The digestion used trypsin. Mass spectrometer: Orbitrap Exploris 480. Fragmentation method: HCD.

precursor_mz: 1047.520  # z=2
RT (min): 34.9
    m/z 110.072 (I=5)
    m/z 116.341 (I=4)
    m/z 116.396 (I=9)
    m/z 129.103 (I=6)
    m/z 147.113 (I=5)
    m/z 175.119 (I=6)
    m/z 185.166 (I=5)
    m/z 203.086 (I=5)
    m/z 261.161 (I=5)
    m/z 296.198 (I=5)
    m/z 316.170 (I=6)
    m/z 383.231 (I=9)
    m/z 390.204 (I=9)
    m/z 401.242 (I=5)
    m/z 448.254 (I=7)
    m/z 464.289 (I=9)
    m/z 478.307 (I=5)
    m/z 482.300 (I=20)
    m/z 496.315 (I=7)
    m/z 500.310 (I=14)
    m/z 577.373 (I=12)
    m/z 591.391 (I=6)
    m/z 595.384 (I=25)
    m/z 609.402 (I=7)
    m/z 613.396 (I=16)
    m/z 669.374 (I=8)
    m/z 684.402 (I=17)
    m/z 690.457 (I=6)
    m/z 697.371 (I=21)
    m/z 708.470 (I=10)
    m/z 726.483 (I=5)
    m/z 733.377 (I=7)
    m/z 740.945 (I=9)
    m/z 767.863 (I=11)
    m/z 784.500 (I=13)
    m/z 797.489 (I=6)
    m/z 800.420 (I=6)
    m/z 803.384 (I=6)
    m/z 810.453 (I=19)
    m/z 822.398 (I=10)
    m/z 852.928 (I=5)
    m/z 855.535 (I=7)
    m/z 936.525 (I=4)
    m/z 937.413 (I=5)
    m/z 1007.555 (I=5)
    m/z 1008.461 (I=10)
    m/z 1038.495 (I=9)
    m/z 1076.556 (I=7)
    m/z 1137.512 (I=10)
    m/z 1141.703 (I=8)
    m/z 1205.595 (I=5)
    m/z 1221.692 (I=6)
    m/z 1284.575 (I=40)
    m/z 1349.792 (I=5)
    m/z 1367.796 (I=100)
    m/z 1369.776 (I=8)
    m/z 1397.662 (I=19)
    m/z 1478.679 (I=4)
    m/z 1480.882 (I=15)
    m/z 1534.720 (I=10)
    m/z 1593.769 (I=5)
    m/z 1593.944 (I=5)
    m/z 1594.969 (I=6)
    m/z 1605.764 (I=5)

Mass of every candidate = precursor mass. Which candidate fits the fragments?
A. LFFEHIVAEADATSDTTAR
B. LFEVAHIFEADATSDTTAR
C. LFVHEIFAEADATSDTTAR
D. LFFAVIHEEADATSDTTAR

B
Looking at matched b and y ions, we get 7 for A, 15 for B, 7 for C and 7 for D.

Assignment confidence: 0.99
Peak annotations:
- Imm-H, 110.072
- y1, 175.119
- b2, 261.161
- b3, 390.204
- y4, 448.254
- a6, 669.374
- b6, 697.371
- y14++, 767.863
- y15++, 803.384
- b7, 810.453
- y8, 822.398
- y10, 1008.461
- y11, 1137.512
- y12, 1284.575
- y13, 1397.662
- y14, 1534.720
- y15, 1605.764
Likely interfering peptide: LTVSVLLPEGTKAPALAATLK [z=2] - y1 147.113, b4 401.242, b5 500.310, b6 613.396, b7 726.483, y8 784.500, y9 855.535, y12 1141.703, y14 1367.796, y15 1480.882